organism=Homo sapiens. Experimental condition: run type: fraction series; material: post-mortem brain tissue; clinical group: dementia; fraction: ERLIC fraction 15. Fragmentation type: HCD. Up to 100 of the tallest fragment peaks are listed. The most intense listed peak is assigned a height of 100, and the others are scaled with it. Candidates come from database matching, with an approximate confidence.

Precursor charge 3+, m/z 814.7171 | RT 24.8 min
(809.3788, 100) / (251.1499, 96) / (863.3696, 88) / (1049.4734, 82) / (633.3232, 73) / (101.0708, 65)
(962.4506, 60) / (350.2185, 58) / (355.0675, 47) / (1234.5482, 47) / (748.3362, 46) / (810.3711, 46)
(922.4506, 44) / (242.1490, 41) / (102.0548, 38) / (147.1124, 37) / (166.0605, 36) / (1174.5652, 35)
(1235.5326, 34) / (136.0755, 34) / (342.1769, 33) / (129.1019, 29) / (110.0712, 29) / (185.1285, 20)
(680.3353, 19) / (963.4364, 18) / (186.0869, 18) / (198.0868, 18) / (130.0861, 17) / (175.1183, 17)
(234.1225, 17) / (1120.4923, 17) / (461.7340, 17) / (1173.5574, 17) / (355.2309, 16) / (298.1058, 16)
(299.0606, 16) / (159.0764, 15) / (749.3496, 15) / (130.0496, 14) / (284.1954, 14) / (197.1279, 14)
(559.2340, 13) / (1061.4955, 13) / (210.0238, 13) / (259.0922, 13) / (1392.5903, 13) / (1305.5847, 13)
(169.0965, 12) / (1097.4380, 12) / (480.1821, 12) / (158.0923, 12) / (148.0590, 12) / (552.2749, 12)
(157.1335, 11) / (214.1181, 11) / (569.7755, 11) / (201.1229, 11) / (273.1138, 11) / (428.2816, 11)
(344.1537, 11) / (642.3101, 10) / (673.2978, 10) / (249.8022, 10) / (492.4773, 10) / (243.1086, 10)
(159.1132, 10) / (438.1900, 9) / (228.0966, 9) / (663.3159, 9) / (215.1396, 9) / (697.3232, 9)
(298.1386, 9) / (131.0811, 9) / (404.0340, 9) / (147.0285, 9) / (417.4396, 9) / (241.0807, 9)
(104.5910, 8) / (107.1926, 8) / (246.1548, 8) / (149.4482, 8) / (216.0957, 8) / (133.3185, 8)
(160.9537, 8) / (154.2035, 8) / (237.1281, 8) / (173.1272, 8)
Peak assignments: 148.0590 -> y1, 633.3232 -> y5, 748.3362 -> y6, 863.3696 -> y7, 962.4506 -> y8, 1049.4734 -> y9, 1120.4923 -> y10, 1234.5482 -> y11, 1305.5847 -> y12, 251.1499 -> b2, 350.2185 -> b3, 552.2749 -> b5, 680.3353 -> b6, 809.3788 -> b7, 922.4506 -> b8, 461.7340 -> b8 2+, 130.0496 -> y1-H2O, 259.0922 -> y2-H2O, 663.3159 -> b6-NH3, 131.0811 -> int SA-CO, 158.0923 -> int AN-CO, 159.0764 -> int SA, 186.0869 -> int AN, 198.0868 -> int QS-H2O, 216.0957 -> int QS, 242.1490 -> int LQ, 344.1537 -> int SANA, 101.0708 -> imm Q, 102.0548 -> imm E, 110.0712 -> imm H
Proposed peptide: IHVSDQELQSANASVDDSRLEE
How sure: confident, 99%
Modified residues: none; Formula: C99H160N30O42; Calculated monoisotopic mass: 2441.1306 Da; Error: -0.5 ppm; Share of listed intensity explained: 55%; Protein match: Ubiquitin-like modifier-activating enzyme 1 (UBA1, P22314); Residues: 807-828; Organism: Homo sapiens; Observed mass: 2441.129 Da